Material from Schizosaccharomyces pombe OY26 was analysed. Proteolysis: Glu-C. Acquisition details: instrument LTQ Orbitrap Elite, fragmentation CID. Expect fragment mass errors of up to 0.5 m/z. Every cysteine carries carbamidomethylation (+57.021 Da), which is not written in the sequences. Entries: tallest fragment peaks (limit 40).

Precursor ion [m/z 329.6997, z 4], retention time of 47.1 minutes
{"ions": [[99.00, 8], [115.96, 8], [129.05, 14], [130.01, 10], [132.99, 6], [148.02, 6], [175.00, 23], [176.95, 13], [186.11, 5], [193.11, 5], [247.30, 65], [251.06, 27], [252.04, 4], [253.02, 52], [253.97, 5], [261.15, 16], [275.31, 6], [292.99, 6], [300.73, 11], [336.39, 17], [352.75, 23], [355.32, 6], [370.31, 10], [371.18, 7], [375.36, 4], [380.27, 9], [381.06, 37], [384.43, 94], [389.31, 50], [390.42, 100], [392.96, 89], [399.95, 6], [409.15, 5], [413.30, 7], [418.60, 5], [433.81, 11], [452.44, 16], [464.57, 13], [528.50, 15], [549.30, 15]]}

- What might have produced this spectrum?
  GKNIKIICKIE
Confidence: very high, 99%

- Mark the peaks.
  {"y1+": 148.02, "b2+": 186.11, "y2+": 261.15, "y4++": 275.31, "b9+++": 352.75, "b7++": 384.43, "y3+": 389.31, "b10+++": 390.42, "b4+": 413.30, "y7++": 452.44, "b8++": 464.57, "b9++": 528.50, "y4+": 549.30}

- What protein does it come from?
  Pyruvate kinase (pyk1, Q10208), residues 239 to 249.

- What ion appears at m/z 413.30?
  The peak at m/z 413.30 is assigned to b4+, which represents the first 4 residues (GKNI), charge 1+.

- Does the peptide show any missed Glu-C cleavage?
  There are none.